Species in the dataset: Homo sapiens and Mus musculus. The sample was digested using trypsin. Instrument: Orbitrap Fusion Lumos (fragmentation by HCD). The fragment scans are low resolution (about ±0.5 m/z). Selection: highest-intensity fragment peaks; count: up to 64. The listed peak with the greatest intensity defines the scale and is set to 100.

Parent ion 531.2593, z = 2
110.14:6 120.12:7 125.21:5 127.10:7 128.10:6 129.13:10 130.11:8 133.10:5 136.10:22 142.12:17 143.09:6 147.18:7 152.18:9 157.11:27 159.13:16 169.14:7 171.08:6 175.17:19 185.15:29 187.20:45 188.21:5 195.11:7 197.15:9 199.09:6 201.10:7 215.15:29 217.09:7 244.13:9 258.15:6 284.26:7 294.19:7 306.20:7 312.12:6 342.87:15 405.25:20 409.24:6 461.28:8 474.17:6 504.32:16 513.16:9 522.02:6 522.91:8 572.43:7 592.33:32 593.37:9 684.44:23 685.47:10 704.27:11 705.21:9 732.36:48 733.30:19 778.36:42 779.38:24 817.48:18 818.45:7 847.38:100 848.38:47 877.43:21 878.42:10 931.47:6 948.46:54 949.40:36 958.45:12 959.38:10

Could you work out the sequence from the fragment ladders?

Neutral precursor mass: 1060.504 Da, from m/z 531.2593 at charge 2+.

y ions: C-terminus first, starting mass water plus a proton (19.018):
y1 175.17: +156.15 = R
y2 306.20: +131.03 = M
y3 405.25: +99.05 = V
y4 504.32: +99.07 = V
y5 732.36: +228.04 = C(+125.05)
y6 847.38: +115.02 = D
y7 948.46: +101.08 = T
Taking the last y ion from MH+ leaves 113.05 = L/I

Match: LTDC(+125.05)VVMR, calculated mass 1060.505 Da. Note that the steps do not separate L from I.

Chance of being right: 0.99
What each peak is: [(157.11, "y1-H2O+"), (175.17, "y1+"), (187.20, "a2+"), (197.15, "b2-H2O+"), (215.15, "b2+"), (306.20, "y2+"), (312.12, "b3-H2O+"), (405.25, "y3+"), (504.32, "y4+"), (732.36, "y5+"), (733.30, "y5+ iso1"), (847.38, "y6+"), (848.38, "y6+ iso1"), (931.47, "y7-NH3+"), (948.46, "y7+"), (949.40, "y7+ iso1")]